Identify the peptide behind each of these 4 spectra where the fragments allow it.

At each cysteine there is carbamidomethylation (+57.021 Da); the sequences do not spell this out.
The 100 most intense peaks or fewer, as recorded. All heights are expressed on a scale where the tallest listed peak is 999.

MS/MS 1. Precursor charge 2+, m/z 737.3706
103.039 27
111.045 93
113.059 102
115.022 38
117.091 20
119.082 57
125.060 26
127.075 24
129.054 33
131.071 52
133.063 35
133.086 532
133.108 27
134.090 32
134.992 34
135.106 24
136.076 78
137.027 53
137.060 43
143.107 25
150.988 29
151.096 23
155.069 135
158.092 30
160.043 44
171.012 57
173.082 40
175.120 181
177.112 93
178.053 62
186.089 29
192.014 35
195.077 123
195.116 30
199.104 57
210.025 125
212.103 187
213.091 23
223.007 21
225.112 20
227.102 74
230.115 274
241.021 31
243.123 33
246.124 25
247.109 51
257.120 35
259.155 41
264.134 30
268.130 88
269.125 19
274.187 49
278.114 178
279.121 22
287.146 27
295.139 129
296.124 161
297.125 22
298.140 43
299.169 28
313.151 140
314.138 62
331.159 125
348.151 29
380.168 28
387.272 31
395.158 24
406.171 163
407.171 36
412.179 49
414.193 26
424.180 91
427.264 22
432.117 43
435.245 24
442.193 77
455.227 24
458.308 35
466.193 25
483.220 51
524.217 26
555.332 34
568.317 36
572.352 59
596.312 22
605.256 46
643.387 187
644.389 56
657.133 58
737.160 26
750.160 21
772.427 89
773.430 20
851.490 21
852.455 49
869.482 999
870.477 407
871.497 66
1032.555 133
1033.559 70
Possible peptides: {"[Gln->pyro-Glu]-QTTQYPEANALVR": 0.99}
Precursor mass error: +0.5 ppm; Bonds covered: 10 of 12
Ion assignments:
imm Y 136.076
y1-NH3 158.092
y1 175.120
b2-H2O 195.077
y2 274.187
b3-H2O 296.124
b3-H2O isotope 297.125
int(PEA) 298.140
int(NAL) 299.169
int(TTQ-H2O) 313.151
b3 314.138
int(TTQ) 331.159
y3 387.272
int(PEAN) 412.179
b4-H2O 424.180
y8++ 435.245
b4 442.193
y4 458.308
int(PEANA) 483.220
y5 572.352
b5 605.256
y6 643.387
y6 isotope 644.389
y7 772.427
y7 isotope 773.430
y8-NH3 852.455
y8 869.482
y9 1032.555
y9 isotope 1033.559

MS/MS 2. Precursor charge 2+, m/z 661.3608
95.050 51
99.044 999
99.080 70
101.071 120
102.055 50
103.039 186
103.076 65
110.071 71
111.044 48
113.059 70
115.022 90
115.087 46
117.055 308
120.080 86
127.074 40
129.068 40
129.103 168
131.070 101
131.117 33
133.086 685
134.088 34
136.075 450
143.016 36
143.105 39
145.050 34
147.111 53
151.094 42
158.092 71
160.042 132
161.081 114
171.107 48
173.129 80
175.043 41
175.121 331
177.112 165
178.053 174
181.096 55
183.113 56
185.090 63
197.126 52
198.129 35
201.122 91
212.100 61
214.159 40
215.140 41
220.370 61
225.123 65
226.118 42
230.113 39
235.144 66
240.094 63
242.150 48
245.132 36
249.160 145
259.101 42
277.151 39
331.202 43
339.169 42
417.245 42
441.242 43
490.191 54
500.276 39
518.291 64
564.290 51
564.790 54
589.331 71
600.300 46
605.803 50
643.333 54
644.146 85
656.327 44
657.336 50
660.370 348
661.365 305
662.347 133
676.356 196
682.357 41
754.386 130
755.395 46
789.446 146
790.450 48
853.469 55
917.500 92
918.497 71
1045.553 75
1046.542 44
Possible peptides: {"IYQQLSATLER": 0.99}
Precursor mass error: +2.5 ppm; Bonds covered: 8 of 10; Protein match: HECT-type E3 ubiquitin transferase (Herc1, E9PZP8); Organism: Mus musculus
Ion assignments:
imm Q 101.071
imm E 102.055
imm Y 136.075
y1-NH3 158.092
y1 175.121
a2 249.160
b2 277.151
y3 417.245
y4-H2O 500.276
y4 518.291
y5 589.331
y6 676.356
y7 789.446
y7 isotope 790.450
y8 917.500
y8 isotope 918.497
y9 1045.553

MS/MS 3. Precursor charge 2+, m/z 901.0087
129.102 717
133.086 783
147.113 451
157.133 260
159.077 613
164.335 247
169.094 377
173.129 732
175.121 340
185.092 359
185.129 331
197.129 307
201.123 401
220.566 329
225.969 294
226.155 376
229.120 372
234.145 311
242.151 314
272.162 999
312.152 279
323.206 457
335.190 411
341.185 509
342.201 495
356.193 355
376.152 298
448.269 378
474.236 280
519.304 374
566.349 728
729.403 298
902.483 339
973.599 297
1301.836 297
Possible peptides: {"SALLDSIQNLQVALTSK": 0.85}
Precursor mass error: +2.0 ppm; Bonds covered: 7 of 16; Protein match: Collagen alpha-3(VI) chain (Col6a3, E9PWQ3); Organism: Mus musculus
Ion assignments:
y1-H2O 129.102
y1 147.113
b2 159.077
y2 234.145
b3 272.162
y3 335.190
int(LLD) 342.201
int(IQN) 356.193
y4 448.269
y5 519.304
y7-NH3 729.403

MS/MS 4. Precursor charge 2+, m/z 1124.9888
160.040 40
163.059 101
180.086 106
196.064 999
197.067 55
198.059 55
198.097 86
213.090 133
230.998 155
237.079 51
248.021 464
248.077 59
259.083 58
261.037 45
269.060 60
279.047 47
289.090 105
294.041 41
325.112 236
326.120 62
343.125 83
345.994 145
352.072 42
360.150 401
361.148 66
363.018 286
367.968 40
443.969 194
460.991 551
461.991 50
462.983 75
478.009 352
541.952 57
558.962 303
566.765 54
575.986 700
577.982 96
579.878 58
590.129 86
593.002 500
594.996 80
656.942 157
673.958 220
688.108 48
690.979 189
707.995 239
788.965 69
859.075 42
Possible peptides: not identified

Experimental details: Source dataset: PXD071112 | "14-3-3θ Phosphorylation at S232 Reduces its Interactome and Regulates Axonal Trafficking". Sampled organism(s): Mus musculus. Digestion of the proteins employed trypsin. How were the spectra acquired? On LTQ Orbitrap Velos, using HCD.